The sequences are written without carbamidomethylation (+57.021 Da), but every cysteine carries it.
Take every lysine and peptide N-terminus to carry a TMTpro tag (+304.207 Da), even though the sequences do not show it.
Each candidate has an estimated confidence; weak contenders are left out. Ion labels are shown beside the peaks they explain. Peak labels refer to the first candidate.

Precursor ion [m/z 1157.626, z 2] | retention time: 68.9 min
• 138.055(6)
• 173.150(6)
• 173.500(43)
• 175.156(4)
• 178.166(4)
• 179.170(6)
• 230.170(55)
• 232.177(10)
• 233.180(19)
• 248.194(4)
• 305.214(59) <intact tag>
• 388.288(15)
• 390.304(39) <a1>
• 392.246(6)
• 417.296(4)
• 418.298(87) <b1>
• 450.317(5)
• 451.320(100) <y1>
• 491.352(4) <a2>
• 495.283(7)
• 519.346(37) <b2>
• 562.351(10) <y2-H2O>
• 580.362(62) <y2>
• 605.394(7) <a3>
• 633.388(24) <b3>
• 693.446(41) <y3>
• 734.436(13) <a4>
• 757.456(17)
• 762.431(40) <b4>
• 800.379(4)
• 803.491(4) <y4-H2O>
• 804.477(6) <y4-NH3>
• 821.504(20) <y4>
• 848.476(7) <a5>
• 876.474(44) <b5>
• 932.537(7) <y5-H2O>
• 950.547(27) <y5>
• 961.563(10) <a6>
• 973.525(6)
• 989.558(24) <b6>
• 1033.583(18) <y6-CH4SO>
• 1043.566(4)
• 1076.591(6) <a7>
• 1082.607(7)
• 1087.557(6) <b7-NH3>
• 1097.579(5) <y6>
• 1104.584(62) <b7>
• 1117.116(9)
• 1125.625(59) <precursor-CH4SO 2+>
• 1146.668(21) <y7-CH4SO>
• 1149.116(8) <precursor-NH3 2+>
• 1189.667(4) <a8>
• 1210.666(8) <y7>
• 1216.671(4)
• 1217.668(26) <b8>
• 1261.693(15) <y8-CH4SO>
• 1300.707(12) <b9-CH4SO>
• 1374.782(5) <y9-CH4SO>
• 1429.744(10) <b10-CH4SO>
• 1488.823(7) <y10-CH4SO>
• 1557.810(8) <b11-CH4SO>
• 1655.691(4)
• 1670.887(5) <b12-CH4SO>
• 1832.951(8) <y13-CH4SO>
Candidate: LTNENLDLM(+15.99)EQLEK
Est. probability: 99%
Mods: oxidation on M9; Formula: C87[13C]14H170N20[15N]4O34S; Monoisotopic mass: 2313.2383 Da; Explained intensity: 79%; Bonds covered: 13 of 13; Source protein: Unconventional myosin-Va (Myo5a, Q9QYF3); Protein positions: 1381-1394; Species: Rattus norvegicus

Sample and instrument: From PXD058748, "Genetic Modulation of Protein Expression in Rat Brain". The biological material was derived from Rattus norvegicus. Sample conditions: material: whole brain. The digesting enzyme was trypsin. Acquisition: HCD on Orbitrap Fusion.